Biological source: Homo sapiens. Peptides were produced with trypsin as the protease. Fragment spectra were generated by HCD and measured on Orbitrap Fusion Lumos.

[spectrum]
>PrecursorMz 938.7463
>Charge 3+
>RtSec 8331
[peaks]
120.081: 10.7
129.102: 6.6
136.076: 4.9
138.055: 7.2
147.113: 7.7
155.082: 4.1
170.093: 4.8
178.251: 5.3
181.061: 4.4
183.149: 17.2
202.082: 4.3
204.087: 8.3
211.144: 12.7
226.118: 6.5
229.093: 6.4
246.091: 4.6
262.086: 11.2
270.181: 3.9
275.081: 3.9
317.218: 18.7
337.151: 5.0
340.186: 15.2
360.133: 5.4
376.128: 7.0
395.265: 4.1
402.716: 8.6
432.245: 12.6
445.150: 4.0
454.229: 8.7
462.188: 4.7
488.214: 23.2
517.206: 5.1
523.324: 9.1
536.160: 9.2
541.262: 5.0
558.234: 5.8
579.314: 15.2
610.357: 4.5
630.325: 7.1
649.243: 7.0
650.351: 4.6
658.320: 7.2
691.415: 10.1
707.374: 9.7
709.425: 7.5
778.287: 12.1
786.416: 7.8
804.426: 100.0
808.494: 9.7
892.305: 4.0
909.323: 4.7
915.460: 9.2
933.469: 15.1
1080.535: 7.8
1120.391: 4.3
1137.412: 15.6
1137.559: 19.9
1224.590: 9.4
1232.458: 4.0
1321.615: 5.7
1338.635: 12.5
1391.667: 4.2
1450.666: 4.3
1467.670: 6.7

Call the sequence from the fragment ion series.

Precursor m/z 938.7463 at 3+ works out to 2813.217 Da neutral mass.

Reading from the C-terminal end, the y series starts at water plus a proton (19.018):
y1 147.113: +128.095 = K
y3 317.218: +170.105 = tentatively A + V, or G + L/I, order unknown
y4 432.245: +115.027 = D
y5 579.314: +147.069 = F
y6 650.351: +71.037 = A
y7 707.374: +57.023 = G
y8 804.426: +97.052 = P
y9 933.469: +129.043 = E
y10 1080.535: +147.066 = F
y11 1137.559: +57.024 = G
y12 1224.590: +87.031 = S
y13 1338.635: +114.045 = N
y14 1467.670: +129.035 = E
End of the y ladder to MH+: 1346.55 = an unread stretch

b-ion ladder, read starting at the N-terminus, from a single proton (1.007):
b2 262.086: +261.079 = tentatively C(+57.02) + T, or M(+15.99) + N, order unknown
b3 376.128: +114.042 = N
b4 536.160: +160.032 = C(+57.02)
b5 649.243: +113.083 = L/I
b6 778.287: +129.044 = E
b7 909.323: +131.036 = M
b? 1137.412: +228.089 = tentatively M + P, or N + N, order unknown

b 1137.412 plus y 1467.670 differs from the neutral mass plus two protons by 210.15 = tentatively L/I + P, order unknown

What the steps support is [261.079 Da]NC(cam)LEM[228.089 Da][210.15 Da]ENSGFEPGAFD[170.105 Da]K; they leave the rest open. L stands for leucine or isoleucine, which have the same mass.

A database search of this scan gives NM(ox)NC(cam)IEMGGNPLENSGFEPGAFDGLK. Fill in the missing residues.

261.079 = NM(ox) (calculated 261.078)
228.089 = GGN (calculated 228.086)
210.15 = PL (calculated 210.137)
170.105 = GL (calculated 170.106)
Total: 2813.210 Da calculated, 2813.217 Da from the precursor.

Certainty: 99%
Ion assignments:
  120.081 imm F
  129.102 y1-H2O+
  147.113 y1+
  155.082 internal PG
  183.149 internal PL-CO
  202.082 internal NS
  211.144 internal PL
  226.118 internal PGA
  229.093 internal GGN
  246.091 internal MGG
  262.086 b2+
  275.081 internal NC(cam)
  317.218 y3+
  340.186 internal PLE
  360.133 internal MGGN
  376.128 b3+
  402.716 y8++
  432.245 y4+
  454.229 internal NPLE
  488.214 internal PGAFD
  517.206 internal NC(cam)IE
  536.160 b4+
  541.262 internal PLENS
  579.314 y5+
  649.243 b5+
  650.351 y6+
  707.374 y7+
  778.287 b6+
  786.416 y8-H2O+
  804.426 y8+
  892.305 b7-NH3+
  909.323 b7+
  915.460 y9-H2O+
  933.469 y9+
  1080.535 y10+
  1120.391 b10-NH3+
  1137.412 b10+
  1137.559 y11+
  1224.590 y12+
  1321.615 y13-NH3+
  1338.635 y13+
  1467.670 y14+